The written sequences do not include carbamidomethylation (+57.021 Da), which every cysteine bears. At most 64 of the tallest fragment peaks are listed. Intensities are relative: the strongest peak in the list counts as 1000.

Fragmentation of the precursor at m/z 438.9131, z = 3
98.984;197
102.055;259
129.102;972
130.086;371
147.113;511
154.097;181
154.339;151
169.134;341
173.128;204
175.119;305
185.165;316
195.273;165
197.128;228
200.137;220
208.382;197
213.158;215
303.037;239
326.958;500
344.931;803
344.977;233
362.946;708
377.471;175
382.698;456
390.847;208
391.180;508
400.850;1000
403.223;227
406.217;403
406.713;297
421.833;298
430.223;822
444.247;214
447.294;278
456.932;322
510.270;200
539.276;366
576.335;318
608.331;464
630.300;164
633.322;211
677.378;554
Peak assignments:
  147.113 y1 +K
  447.294 y4 +TAK
  576.335 y5 +E
  677.378 y6 +T
  510.270 y9^2+ +DQV
  608.331 y11^2+ +PV
  197.128 b2 +VP
  539.276 b5 +VDQ
  129.102 y1-18
  130.086 y1-17
  444.247 y8-17^2+
  169.134 a2
  102.055 imm. E
Ranking:
1. VPVDQVTETAKK (very high)
Modifications: none | Bond coverage: 8 of 11 | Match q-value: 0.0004 | Source protein: Nitrogen-regulated PII-like regulator protein (BATR1942_16175, A0ABM5M1R3) | Residues the ladder does not order: D4-Q5, T9-K11

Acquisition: The sample originates from Bacillus atrophaeus ATCC 9372. Proteins were subjected to digestion with trypsin. Spectra were acquired on Q Exactive HF.